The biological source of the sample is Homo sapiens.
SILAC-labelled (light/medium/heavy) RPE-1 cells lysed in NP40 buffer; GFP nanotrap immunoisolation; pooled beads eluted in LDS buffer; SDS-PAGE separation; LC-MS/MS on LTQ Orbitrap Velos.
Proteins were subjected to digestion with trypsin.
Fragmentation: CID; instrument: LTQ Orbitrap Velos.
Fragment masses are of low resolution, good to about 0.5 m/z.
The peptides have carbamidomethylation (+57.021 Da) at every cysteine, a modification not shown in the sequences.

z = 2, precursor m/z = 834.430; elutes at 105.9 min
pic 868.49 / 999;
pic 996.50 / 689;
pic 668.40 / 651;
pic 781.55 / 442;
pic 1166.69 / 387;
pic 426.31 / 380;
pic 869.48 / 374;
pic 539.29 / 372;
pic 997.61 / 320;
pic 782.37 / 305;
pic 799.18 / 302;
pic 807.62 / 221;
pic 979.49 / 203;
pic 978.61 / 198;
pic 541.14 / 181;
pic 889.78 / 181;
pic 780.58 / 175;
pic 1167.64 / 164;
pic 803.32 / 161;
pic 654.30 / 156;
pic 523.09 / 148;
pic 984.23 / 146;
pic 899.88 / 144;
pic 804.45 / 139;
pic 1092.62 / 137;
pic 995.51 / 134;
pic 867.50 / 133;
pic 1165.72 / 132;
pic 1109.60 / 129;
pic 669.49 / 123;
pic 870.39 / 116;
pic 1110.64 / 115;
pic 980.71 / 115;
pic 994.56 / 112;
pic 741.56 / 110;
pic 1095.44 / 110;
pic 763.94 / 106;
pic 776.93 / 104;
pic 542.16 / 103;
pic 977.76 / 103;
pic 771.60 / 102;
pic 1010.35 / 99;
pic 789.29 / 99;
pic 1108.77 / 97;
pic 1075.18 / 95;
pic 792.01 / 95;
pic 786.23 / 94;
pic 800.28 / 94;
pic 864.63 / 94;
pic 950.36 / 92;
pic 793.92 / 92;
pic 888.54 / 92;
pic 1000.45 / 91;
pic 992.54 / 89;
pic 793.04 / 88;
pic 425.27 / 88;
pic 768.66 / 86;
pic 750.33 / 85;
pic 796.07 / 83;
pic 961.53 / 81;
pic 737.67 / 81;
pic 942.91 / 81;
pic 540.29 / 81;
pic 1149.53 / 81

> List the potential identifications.
EGEGEGLQSLEIGIAR(+10)
Confidence in the match: confident, 99%
Other candidates: nothing close

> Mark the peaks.
y4: 426.31
y5: 539.29
y5 iso1: 540.29
b6-H2O: 541.14
b7-H2O: 654.30
y6: 668.40
y6 iso1: 669.49
y14++: 741.56
y7: 781.55
y8: 868.49
y8 iso1: 869.48
y9-H2O: 978.61
y9: 996.50
y9 iso1: 997.61
b10: 1000.45
y10-NH3: 1092.62
y10: 1109.60
y11: 1166.69
y11 iso1: 1167.64

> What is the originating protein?
Protein AHNAK2 (AHNAK2, Q8IVF2), residues 449 to 464.